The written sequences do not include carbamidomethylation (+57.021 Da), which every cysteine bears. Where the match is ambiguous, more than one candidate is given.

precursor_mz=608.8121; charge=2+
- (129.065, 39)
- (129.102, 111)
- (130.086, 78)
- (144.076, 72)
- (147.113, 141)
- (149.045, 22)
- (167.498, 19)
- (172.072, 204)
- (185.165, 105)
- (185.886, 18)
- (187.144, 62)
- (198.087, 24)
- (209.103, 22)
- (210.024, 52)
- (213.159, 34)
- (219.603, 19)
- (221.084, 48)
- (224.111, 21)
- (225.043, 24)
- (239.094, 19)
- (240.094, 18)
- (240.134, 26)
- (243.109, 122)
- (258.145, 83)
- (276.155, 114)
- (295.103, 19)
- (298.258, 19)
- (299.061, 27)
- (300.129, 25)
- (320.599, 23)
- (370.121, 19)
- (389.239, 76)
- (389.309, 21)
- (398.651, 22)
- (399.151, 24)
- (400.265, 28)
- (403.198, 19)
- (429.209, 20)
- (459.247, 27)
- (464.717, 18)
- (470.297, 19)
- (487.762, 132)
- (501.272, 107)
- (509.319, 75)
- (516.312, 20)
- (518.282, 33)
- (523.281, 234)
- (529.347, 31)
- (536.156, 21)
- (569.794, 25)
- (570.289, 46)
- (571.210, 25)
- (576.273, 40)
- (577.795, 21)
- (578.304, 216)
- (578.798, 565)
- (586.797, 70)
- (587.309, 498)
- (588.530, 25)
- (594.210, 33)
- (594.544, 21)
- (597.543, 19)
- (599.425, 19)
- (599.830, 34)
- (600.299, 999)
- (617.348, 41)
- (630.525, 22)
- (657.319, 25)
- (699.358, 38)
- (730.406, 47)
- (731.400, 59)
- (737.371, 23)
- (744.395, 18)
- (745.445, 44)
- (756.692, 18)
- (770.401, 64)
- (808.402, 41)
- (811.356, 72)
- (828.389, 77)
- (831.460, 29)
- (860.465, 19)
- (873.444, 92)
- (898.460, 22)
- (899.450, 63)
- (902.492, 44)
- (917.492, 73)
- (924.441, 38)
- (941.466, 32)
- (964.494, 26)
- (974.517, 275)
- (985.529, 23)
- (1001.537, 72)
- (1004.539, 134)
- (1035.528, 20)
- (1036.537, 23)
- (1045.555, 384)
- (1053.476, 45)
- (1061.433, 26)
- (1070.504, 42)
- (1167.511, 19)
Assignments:
| m/z | ion |
|---|---|
| 600.299 | p-17^2 |
| 1045.555 | y10 |
| 974.517 | y9 |
| 523.281 | y10^2 |
| 172.072 | b1 |
| 147.113 | y1 |
| 487.762 | y9^2 |
| 243.109 | b2 |
| 276.155 | y2 |
| 129.102 | y1-18 |
| 258.145 | y2-18 |
| 130.086 | y1-17 |
| 828.389 | b8 |
| 389.239 | y3 |
| 917.492 | y8 |
| 811.356 | b8-17 |
| 144.076 | a1 |
| 1053.476 | b10-17 |
| 745.445 | y6 |
| 1070.504 | b10 |
| 617.348 | y5 |
| 129.065 | internal AG |
| 924.441 | b9-17 |
| 518.282 | y4 |
| 941.466 | b9 |
| 459.247 | y8^2 |
| 300.129 | b3 |
| 860.465 | y7 |
| 470.297 | internal KVEI |
Peptide: [+43.0058]-QAGGDKVEIEK - probable, 90%
Modifications: carbamylation on the N-terminus
Mass error: +0.1 ppm
Intensity explained: 50%
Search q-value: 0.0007
Protein match: Pyridine nucleotide-disulphide oxidoreductase family protein (cbdbA143, A0A916KLI9)
Location: 490-500
Precursor neutral mass: 1215.610 Da
Order taken from the database: none

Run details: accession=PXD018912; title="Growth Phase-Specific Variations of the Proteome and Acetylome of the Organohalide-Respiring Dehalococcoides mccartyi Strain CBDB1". Material from Dehalococcoides mccartyi CBDB1 was analysed. Recorded for this sample: strain: CBDB1; material: cells; medium: carbonate-buffered synthetic medium with acetate, hydrogen and 1,2,3-trichlorobenzene. Proteolysis was carried out with trypsin.